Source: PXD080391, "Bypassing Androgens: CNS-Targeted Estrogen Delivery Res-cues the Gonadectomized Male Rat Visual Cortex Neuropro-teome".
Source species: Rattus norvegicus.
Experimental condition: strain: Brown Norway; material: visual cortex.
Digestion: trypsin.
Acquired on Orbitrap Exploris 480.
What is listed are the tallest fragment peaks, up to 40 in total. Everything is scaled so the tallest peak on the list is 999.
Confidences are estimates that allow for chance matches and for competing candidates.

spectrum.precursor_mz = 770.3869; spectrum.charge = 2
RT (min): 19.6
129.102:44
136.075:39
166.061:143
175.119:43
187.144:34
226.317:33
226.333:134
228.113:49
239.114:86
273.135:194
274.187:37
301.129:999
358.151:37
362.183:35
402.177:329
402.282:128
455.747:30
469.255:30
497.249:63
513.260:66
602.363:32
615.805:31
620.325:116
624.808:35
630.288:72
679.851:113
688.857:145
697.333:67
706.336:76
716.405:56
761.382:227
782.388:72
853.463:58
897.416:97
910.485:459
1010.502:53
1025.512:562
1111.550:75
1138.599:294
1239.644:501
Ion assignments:
- y3 +VRK, 402.28
- y5 +AE, 602.36
- y6 +N, 716.41
- y7 +H, 853.46
- y8 +G, 910.49
- y8 2+, 455.75
- y9 +N[+0.9840], 1025.51
- y9 2+, 513.26
- y10 +I, 1138.60
- y11 +T, 1239.64
- y11 2+, 620.33
- y12 2+ +H, 688.86
- b2 +YH, 301.13
- b3 +T, 402.18
- b5 +IN[+0.9840], 630.29
- b12 2+, 697.33
- y1-H2O, 129.10
- y12-H2O 2+, 679.85
- b4-H2O, 497.25
- a2, 273.14
- prec-H2O 2+, 761.38
- int. HT, 239.11
- immonium Y, 136.08
Likeliest peptide: YHTIN[+0.9840]GHNAEVRK
Certainty: 99%
Modifications: deamidation on N5
Molecular formula: C66H102N22O21
Theoretical neutral mass: 1538.7590 Da
Bond coverage: 10 of 12
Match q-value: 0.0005
Neutral mass: 1538.759 Da
Stretches of unproven order: A9-E10, V11-R12